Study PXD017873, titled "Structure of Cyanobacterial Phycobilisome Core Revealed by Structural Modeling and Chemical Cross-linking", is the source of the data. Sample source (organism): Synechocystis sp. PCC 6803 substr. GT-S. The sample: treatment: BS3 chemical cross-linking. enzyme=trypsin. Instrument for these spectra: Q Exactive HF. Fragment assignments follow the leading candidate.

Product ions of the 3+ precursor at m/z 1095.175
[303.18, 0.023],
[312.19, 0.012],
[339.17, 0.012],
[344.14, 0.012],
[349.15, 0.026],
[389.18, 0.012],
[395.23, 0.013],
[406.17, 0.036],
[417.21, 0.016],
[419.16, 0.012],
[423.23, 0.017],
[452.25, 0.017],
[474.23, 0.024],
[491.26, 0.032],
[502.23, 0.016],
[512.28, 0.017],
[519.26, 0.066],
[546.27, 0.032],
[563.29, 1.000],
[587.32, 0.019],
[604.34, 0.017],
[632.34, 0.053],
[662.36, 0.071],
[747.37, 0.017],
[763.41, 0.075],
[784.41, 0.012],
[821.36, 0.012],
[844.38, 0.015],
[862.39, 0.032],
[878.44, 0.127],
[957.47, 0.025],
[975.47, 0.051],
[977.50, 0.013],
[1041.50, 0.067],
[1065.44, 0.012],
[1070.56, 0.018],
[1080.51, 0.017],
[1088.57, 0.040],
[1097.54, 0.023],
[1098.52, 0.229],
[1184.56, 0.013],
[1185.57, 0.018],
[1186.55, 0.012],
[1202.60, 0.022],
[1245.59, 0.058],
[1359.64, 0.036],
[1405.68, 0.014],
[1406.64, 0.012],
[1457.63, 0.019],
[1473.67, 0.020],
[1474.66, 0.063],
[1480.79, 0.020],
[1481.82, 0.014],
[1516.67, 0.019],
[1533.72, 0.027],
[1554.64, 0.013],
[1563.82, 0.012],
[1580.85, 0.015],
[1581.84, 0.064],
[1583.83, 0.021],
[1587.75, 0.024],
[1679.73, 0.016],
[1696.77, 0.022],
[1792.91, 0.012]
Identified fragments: {"303.18": "y2 +QR", "563.29": "y4 +PY", "662.36": "y5 +V", "763.41": "y6 +T", "878.44": "y7 +D", "1041.50": "y8 +Y", "1098.52": "y9 +G", "1245.59": "y10 +F", "1359.64": "y11 +N", "1474.66": "y12 +N[Deamidated]", "1587.75": "y13 +L", "349.15": "b3 +GYQ", "406.17": "b4 +G", "519.26": "b5 +L", "632.34": "b6 +I", "747.37": "b7 +D", "862.39": "b8 +D", "975.47": "b9 +L", "1088.57": "b10 +L", "1202.60": "b11 +N", "1533.72": "b14 +SDE", "1696.77": "b15 +Y", "546.27": "y4-NH3", "1080.51": "y9-H2O", "1457.63": "y12-NH3", "502.23": "b5-NH3", "844.38": "b8-H2O", "957.47": "b9-H2O", "1070.56": "b10-H2O", "1185.57": "b11-NH3", "1516.67": "b14-NH3", "1679.73": "b15-NH3", "491.26": "a5", "604.34": "a6", "344.14": "internal IDD", "389.18": "internal PYQ"}
Best match: GYQGLIDDLLNSDEYLN[Deamidated]NFGYDTVPYQR
Conf.: 90%
Next best: GYQGLIDDLLNSDEYLNN[Deamidated]FGYDTVPYQR 5%
Theoretical neutral mass: 3282.4993 Da
Explained intensity: 84%
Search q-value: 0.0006
Source protein: Phycobilisome rod-core linker polypeptide CpcG (cpcG, P73093)
Species: Synechocystis sp.
Order not shown by the fragments: G1-Q3, S12-E14, P25-Y26, Q27-R28